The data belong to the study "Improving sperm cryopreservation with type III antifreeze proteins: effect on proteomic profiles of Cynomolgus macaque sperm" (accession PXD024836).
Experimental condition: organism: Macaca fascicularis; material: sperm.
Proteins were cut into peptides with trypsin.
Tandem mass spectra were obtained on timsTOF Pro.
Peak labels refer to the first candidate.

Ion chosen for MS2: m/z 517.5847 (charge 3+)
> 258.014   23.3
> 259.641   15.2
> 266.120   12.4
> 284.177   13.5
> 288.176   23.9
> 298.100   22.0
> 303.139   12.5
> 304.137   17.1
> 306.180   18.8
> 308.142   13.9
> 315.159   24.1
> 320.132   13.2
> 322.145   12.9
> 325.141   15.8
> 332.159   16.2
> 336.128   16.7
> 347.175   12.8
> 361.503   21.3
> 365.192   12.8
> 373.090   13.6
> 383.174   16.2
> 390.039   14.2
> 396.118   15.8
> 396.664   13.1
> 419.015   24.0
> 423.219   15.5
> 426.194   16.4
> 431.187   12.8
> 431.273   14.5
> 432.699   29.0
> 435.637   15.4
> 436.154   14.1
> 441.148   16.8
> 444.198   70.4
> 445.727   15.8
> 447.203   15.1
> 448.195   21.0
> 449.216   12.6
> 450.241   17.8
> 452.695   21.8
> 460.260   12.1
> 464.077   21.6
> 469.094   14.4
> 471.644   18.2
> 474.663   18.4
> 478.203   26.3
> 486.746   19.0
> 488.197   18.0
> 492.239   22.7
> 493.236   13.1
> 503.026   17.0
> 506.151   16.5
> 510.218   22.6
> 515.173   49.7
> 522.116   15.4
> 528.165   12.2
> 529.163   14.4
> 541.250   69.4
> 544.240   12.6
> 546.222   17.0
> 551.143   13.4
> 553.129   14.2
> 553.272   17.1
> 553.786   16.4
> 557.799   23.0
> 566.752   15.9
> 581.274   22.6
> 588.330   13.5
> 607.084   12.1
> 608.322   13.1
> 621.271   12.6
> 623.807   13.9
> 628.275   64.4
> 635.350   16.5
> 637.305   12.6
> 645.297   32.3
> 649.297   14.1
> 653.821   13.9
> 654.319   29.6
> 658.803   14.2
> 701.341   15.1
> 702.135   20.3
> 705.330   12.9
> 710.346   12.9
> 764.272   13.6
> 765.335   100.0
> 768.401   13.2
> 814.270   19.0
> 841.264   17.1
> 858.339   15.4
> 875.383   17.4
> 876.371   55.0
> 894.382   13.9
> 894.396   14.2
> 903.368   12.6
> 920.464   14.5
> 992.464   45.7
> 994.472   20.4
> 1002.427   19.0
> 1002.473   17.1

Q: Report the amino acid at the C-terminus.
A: That is lysine (K).

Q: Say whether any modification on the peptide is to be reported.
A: Yes, this peptide has carbamidomethylation on C12.

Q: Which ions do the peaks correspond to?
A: 332.159 (b_3), 365.192 (int. VQH), 383.174 (y_6++), 444.198 (y_3), 447.203 (y_7++), 541.250 (y_4), 553.272 (y_9++), 628.275 (y_5), 645.297 (y_11-NH3++), 653.821 (y_11++), 701.341 (y_12-H2O++), 710.346 (y_12++), 765.335 (y_6), 768.401 (b_7-H2O), 875.383 (y_7-H2O), 876.371 (y_7-NH3), 992.464 (y_8)

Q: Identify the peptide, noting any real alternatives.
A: MISNIVQHSPHC(cam)K (99%)

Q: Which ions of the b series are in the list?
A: b3.

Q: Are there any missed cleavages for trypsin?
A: None present.

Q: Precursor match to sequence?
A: Error in ppm: -11.0 (calculated m/z 517.5904).

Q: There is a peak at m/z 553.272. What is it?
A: The annotation at m/z 553.272 is y_9++, which stands for the last 9 residues (IVQHSPHCK), charge 2+.